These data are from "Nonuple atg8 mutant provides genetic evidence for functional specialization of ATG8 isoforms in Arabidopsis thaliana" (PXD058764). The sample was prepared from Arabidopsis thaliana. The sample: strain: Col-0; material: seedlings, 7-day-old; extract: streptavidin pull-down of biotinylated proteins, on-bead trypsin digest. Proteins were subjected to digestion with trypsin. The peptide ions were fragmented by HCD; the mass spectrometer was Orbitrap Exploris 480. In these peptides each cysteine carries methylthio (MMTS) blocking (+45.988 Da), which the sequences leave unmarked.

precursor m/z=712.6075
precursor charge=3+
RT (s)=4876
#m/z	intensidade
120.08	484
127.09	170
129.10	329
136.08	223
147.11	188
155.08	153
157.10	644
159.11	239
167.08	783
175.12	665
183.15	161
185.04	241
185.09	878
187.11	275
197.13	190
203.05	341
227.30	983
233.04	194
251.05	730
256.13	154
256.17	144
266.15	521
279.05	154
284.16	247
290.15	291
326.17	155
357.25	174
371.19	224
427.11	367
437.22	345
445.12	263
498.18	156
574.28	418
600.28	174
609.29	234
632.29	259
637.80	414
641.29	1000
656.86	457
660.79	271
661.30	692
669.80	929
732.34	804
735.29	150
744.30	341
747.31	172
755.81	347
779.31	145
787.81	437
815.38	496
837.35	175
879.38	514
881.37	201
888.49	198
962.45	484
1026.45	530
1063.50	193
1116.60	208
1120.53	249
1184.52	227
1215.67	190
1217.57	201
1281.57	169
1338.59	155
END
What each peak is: 175.12 (y1+ +R), 290.15 (y2+ +D), 437.22 (y3+ +F), 574.28 (y4+ +H), 661.30 (y5+ +S), 732.34 (y6+ +A), 879.38 (y7+ +M[+15.9949]), 1026.45 (y8+ +F), 1184.52 (y10+ +GT), 1281.57 (y11+ +P), 641.29 (y11++), 1338.59 (y12+ +G), 669.80 (y12++), 744.30 (y13++ +C), 787.81 (y14++ +S), 837.35 (y15++ +V), 279.05 (b2+ +EC), 815.38 (y7-CH4SO+), 962.45 (y8-CH4SO+), 1063.50 (y9-CH4SO+), 1120.53 (y10-CH4SO+), 1217.57 (y11-CH4SO+), 609.29 (y11-CH4SO++), 632.29 (y11-H2O++), 637.80 (y12-CH4SO++), 660.79 (y12-H2O++), 735.29 (y13-H2O++), 755.81 (y14-CH4SO++), 445.12 (b4-H2O+), 251.05 (a2+), 127.09 (internal GP-CO), 155.08 (internal GP), 157.10 (internal PS-CO), 159.11 (internal SV-CO), 167.08 (internal PS-H2O), 185.09 (internal PS), 187.11 (internal SV), 256.13 (internal PGT), 266.15 (internal PSV-H2O), 284.16 (internal PSV), 371.19 (internal PSVS), 120.08 (immonium F)
Top candidate: ECPSVSCGPGTFM[+15.9949]ASHFDR
Estimated confidence: secure
PTMs: oxidation on M13 | Molecular formula: C87H130N24O29S5 | Error: -1.5 ppm | Matched intensity: 75% | Backbone bonds with an ion: 15 of 18 | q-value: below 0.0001 | Taxon: Arabidopsis thaliana | Observed mass: 2134.801 Da